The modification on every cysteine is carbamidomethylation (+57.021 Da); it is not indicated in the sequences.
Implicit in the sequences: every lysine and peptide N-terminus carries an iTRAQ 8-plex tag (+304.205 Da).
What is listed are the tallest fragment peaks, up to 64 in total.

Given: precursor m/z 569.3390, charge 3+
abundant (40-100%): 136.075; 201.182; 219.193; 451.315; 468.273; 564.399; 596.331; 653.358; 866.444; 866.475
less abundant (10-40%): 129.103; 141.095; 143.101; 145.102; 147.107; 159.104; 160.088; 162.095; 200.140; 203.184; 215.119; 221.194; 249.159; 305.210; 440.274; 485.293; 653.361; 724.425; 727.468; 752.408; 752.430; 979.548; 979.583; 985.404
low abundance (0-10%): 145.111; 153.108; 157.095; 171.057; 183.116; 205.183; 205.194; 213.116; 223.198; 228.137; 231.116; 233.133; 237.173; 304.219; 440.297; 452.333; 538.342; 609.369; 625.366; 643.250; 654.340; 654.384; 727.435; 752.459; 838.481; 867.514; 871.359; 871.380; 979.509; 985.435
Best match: YQGVNLYIK (high)
Modified residues: only the fixed ones
Matched intensity: 56%
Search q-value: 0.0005
Protein match: Polyadenylate-binding protein (Pabpc4, Q6PHQ9)
Protein positions: 291-299
Taxon: Mus musculus
Residues whose order the peaks leave open: none
Peaks accounted for:
* 136.08 = Imm-Y
* 305.21 = cleaved tag
* 440.27 = a1
* 451.32 = y1
* 468.27 = b1
* 564.40 = y2
* 596.33 = b2
* 625.37 = a3
* 653.36 = b3
* 724.43 = a4
* 727.47 = y3
* 752.43 = b4
* 866.48 = b5
* 979.55 = b6

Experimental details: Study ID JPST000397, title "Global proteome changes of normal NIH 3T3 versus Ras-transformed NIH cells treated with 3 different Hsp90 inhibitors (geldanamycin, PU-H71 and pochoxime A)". Sample species: Mus musculus. Conditions of this sample: material: cultured fibroblast cells; time: 24 h treatment; medium: DMEM with 10% fetal bovine serum; mixed in run: normal NIH-3T3 and Ras-transformed NIH-3T3 cells treated with vehicle (DMSO), geldanamycin, PU-H71 or pochoxime A. Proteins were cut into peptides with trypsin. Spectra from TripleTOF 5600.